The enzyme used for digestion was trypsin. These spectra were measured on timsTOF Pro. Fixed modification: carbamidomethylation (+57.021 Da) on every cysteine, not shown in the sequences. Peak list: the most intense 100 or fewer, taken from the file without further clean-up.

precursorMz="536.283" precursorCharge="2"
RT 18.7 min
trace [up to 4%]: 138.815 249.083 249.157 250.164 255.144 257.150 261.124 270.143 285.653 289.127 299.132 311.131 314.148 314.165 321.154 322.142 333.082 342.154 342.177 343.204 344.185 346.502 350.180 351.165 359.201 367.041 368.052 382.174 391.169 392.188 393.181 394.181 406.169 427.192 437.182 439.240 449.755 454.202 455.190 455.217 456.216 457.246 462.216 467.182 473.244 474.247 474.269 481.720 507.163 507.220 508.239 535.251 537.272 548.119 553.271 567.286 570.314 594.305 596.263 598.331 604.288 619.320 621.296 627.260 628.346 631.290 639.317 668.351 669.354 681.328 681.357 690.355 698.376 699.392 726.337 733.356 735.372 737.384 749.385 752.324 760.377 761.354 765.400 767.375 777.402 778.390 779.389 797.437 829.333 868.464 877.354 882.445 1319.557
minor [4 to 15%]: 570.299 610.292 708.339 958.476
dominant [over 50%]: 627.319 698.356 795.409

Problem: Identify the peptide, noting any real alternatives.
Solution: IYPAGPNSPR
Est. probability: 0.99

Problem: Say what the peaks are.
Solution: y3 = 359.20 | y4 = 473.24 | y5 = 570.30 | y5++ = 285.65 | y6 = 627.32 | y6++ = 314.17 | y7 = 698.36 | y8 = 795.41 | y9 = 958.48 | y2-NH3 = 255.14 | y3-NH3 = 342.18 | y4-NH3 = 456.22 | y5-NH3 = 553.27 | y6-NH3 = 610.29 | y7-NH3 = 681.33 | y8-H2O = 777.40 | y8-NH3 = 778.39 | a2 = 249.16 | int(YP) = 261.12 | int(PNS) = 299.13

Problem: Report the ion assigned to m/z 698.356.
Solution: m/z 698.356: y7, the last 7 residues (AGPNSPR), charge 1+.

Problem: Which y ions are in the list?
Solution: y3, y4, y5, y6, y7, y8 and y9.

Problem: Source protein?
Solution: Microfibril-associated glycoprotein 4 (LOC106596262, A0ABM3EG48, Salmo salar), residues 23 to 32 (not unique: other genes encoding it, 1).